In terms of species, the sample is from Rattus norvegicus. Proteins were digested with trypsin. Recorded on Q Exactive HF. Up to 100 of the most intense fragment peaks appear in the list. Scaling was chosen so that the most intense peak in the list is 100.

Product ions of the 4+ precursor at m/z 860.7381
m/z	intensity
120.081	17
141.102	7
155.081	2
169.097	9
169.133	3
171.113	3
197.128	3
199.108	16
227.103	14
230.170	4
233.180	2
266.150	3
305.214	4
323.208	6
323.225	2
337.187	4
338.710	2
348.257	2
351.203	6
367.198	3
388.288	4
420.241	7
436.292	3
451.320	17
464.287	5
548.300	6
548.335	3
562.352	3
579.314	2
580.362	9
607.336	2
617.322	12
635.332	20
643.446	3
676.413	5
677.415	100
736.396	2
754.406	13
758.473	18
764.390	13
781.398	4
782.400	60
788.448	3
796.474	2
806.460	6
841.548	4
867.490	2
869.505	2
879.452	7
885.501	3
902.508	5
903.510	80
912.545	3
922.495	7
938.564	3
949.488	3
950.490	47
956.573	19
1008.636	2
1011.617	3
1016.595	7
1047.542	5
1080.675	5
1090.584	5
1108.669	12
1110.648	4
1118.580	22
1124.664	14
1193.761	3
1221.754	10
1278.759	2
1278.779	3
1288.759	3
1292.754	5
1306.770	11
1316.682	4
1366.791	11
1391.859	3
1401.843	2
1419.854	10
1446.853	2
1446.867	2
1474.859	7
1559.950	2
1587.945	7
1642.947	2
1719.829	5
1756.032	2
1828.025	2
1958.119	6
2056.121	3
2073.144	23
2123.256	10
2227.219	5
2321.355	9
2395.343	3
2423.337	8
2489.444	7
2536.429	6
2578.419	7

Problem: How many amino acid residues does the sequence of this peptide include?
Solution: Peptide length = 24 residues.

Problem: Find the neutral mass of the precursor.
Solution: Subtract 1.00728 from the m/z and multiply the result by 4: 3438.923 Da.

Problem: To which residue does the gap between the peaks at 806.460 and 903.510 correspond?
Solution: The gap is 97.050, which matches proline (P), residue mass 97.053.

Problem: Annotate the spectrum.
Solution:
451.320  y1 +K[+304.2071]
580.362  y2 +E
677.415  y3 +P
806.460  y4 +E
903.510  y5 +P
1016.595  y6 +I
1366.791  y10
420.241  b1 +[+304.2071]-D
548.300  b2 +Q
635.332  b3 +S
782.400  b4 +F
879.452  b5 +P
950.490  b6 +A
1047.542  b7 +P
1118.580  b8 +A
1316.682  b10 +PT
562.352  y2-H2O
788.448  y4-H2O
885.501  y5-H2O
617.322  b3-H2O
764.390  b4-H2O
2056.121  b14-H2O
607.336  a3
754.406  a4
922.495  a6
1090.584  a8
141.102  internal-PA-CO
155.081  internal-PG
169.097  internal-PA
169.133  internal-PV-CO
171.113  internal-PT-CO
197.128  internal-PV
199.108  internal-PT
227.103  internal-PE
266.150  internal-PAP
337.187  internal-PAPA
351.203  internal-PGPV
367.198  internal-PAPT
464.287  internal-PGPVI
548.335  internal-K[+304.2071]D
643.446  internal-PLK[+304.2071]
758.473  internal-PLK[+304.2071]D
841.548  internal-PTPLK[+304.2071]
912.545  internal-PLK[+304.2071]DPG
956.573  internal-PTPLK[+304.2071]D
120.081  imm. F
305.214  cleaved tag

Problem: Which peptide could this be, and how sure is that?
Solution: [+304.2071]-DQSFPAPAPTPLK[+304.2071]DPGPVIPEPEK[+304.2071] 99%